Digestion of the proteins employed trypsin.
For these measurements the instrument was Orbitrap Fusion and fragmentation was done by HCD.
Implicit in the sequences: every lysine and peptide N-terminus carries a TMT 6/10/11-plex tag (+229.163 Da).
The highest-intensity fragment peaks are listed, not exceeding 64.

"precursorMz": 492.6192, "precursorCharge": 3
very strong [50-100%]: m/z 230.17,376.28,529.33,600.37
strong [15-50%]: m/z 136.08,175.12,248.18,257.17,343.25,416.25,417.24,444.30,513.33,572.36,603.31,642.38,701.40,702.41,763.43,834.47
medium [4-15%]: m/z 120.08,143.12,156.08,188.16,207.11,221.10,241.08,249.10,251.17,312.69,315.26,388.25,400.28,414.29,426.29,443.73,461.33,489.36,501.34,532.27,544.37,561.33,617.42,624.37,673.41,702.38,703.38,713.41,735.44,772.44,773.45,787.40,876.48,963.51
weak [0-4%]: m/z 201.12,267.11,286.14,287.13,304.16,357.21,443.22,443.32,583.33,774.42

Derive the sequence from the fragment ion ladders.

At charge 3+, a precursor m/z of 492.6192 gives a neutral mass of 1474.836 Da.

Stepping through the y ions from the C-terminus, beginning from water plus a proton (19.018):
y1 376.28: +357.26 = K(+229.16)
y2 513.33: +137.05 = H
y3 642.38: +129.05 = E
y4 713.41: +71.03 = A
y5 876.48: +163.07 = Y
Remainder from the last y ion to MH+: 599.36 = an unresolved gap

b ladder, read from the N-terminal end, beginning with a proton (1.007):
b1 416.25: +415.24 = W with the terminal +229.16
b2 529.33: +113.08 = L/I
b3 600.37: +71.04 = A
b4 763.43: +163.06 = Y
b5 834.47: +71.04 = A
b6 963.51: +129.04 = E
Last b ion to whole peptide (MH+, less water): 494.32 = possibly H + K(+229.16)

The spectrum matches WLAYAEHK, whose calculated mass is 1474.834 Da. The mass differences alone cannot distinguish L from I.

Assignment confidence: 99%
Explained peaks: 376.28: y1; 600.37: b3; 230.17: whole tag; 529.33: b2; 136.08: imm. Y; 513.33: y2; 763.43: b4; 257.17: y2^2; 416.25: b1; 834.47: b5; 642.38: y3; 713.41: y4; 963.51: b6; 735.44: a4; 312.69: y3-H2O^2; 624.37: y3-H2O; 388.25: a1; 249.10: internal EH-H2O; 876.48: y5; 501.34: a2; 267.11: internal EH; 357.21: y4^2
Probable co-eluting peptide: LTQEAVADLER (3+, m/z 491.94): 175.12: y1; 304.16: y2; 417.24: y3; 444.30: b2; 532.27: y4; 572.36: b3; 603.31: y5; 701.40: b4; 702.38: y6; 772.44: b5